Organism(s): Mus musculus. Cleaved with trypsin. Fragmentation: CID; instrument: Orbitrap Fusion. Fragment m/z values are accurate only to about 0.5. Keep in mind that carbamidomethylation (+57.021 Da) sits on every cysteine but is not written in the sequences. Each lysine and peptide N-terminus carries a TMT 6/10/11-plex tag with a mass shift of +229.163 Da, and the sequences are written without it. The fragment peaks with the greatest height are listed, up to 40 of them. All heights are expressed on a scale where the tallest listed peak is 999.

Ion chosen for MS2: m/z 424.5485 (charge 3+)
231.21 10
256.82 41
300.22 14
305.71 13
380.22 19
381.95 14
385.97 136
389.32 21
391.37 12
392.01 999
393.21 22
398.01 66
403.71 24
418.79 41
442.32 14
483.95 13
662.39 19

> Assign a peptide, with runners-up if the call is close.
RGS[+79.9663]SGETLR
Reliability: confident, 98%
Lower-ranked matches: -

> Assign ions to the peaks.
b(3)-H3PO4(2+) 256.82
b(1) 385.97
y(3) 389.32
prec-H3PO4(3+) 392.01
prec-H2O(3+) 418.79
y(6) 662.39

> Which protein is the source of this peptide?
Metabotropic glutamate receptor 5 (Grm5, Q3UVX5), residues 868 to 876.

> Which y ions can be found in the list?
y3 and y6.